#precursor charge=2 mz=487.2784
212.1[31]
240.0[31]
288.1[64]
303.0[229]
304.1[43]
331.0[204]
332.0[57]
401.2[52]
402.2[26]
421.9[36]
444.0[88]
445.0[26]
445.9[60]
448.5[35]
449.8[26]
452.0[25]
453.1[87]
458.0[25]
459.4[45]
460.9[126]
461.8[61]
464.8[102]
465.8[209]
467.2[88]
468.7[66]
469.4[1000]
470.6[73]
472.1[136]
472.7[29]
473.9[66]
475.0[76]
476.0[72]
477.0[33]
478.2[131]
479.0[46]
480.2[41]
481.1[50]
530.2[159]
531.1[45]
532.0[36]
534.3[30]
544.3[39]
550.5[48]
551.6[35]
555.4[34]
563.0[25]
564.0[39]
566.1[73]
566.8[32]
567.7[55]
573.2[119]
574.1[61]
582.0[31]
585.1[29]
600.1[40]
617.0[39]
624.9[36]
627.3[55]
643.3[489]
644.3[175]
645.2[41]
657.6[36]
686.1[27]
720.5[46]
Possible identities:
1. [Carbamidomethyl]-C[Carbamidomethyl]LLEILR (less likely, 25%)
Ions assigned:
643.3  y5+
303.0  a2+
331.0  b2+
644.3  y5+ isotope
530.2  y4+
478.2  parent-H2O++
573.2  b4+
444.0  b3+
288.1  y2+
401.2  y3+
531.1  y4+ isotope
445.0  b3+ isotope

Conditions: Recorded for this sample: material: liver. Digestion was done with trypsin. Which fragmentation method? CID. Fragments were measured at unit resolution, so match them within 0.5 m/z.